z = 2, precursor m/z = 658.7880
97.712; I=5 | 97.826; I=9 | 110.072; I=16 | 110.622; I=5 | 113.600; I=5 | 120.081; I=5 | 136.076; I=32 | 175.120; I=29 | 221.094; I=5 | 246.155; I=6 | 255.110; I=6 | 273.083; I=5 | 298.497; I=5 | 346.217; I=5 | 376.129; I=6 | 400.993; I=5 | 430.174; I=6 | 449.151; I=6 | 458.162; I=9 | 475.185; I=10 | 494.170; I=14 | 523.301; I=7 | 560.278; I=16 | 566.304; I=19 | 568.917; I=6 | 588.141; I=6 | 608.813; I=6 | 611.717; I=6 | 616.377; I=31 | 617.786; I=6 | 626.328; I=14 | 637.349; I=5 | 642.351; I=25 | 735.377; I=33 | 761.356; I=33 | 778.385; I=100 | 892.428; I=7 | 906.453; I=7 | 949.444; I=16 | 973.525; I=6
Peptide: YGM[Oxidation]GNPDGYK[Carbamyl]R
How sure: probable
Other possibilities: none
PTMs: oxidation on M3 and carbamylation on K10
Elemental formula: C55H81N17O19S
Explained intensity: 46%
Bonds covered: 7 of 10
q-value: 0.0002
Residues the ladder does not order: Y1-G2, P6-D7, G8-Y9
Annotation: imm. Y at 136.076; y1 at 175.120; b2 at 221.094; y2 at 346.217; int(GM[Oxidation]GN) at 376.129; y4 at 566.304; y6-NH3 at 761.356; y6 at 778.385; y7 at 892.428; y8 at 949.444

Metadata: Biological source: Pseudomonas aeruginosa BWHPSA046. Sample conditions: strain: PAO1; material: total cell lysate; extract: streptavidin enrichment of desthiobiotin-clicked proteins. Digestion of the proteins employed trypsin. These spectra were measured on Q Exactive Plus. These are deconvoluted peaks, so an ion of higher charge, the precursor included, can appear at its 1+ m/z.